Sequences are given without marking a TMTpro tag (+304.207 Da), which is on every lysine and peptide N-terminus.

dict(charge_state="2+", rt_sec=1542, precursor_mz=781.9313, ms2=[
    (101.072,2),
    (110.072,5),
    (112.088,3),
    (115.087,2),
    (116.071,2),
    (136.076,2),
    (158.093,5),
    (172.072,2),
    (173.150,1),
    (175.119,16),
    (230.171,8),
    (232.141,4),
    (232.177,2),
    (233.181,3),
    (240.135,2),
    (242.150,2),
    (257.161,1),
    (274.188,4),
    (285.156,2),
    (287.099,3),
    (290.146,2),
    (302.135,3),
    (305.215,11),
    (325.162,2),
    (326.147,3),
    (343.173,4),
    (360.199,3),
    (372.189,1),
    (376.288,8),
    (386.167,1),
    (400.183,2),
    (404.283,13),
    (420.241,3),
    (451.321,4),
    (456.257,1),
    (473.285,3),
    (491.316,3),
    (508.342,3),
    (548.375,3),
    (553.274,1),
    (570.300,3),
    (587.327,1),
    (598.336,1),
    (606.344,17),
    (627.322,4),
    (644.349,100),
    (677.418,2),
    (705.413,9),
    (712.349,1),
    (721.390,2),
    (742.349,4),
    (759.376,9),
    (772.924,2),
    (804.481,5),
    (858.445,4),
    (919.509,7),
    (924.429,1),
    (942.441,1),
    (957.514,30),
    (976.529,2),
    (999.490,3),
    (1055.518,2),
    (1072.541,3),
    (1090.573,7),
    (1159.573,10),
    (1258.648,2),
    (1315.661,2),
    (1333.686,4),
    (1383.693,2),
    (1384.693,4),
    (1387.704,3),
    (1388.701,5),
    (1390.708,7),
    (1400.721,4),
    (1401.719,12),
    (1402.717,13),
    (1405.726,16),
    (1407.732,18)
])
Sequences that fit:
1) VSDVVDGNIQGR - high, 99%
Elemental formula: C59[13C]7H112N18[15N]2O23; Calculated monoisotopic mass: 1561.8385 Da; Mass error: +6.1 ppm; Cleavages seen: 11 of 11; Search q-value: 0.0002; Residues whose order the peaks leave open: none
What each peak is: y6 = 644.349, y9 = 957.514, b3 = 606.344, y1 = 175.119, b1 = 404.283, whole tag = 305.215, y11 = 1159.573, y7 = 759.376, b4 = 705.413, a1 = 376.288, b8 = 1090.573, b6 = 919.509, b5 = 804.481, y1-NH3 = 158.093, y8 = 858.445, y2 = 232.141, y7-NH3 = 742.349, y3-NH3 = 343.173, y6-NH3 = 627.322, b2 = 491.316, y10 = 1072.541, y3 = 360.199, y4 = 473.285, y5-NH3 = 570.300, int DGN = 287.099, imm R-NH3 = 112.088, int SDV = 302.135, int GNI = 285.156, int DGNI = 400.183, b7 = 976.529, int IQ = 242.150, imm Q = 101.072, precursor-H2O²⁺ = 772.924, y10-NH3 = 1055.518, a4 = 677.418, int GN = 172.072, y4-NH3 = 456.257, y5 = 587.327, int VDGN = 386.167

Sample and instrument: Species sampled: Mus musculus. The study examines how protein solubility changes in mouse liver with age, profiling soluble and insoluble (insolubilome) protein fractions. Liver tissue fractions from mice of different ages were TMT 18-plex labelled, pooled and fractionated, so each run holds all conditions. Sample conditions: run type: fraction series; material: liver; fraction: 22. Proteolysis: trypsin. The peptide ions were fragmented by HCD; the mass spectrometer was Orbitrap Exploris 480.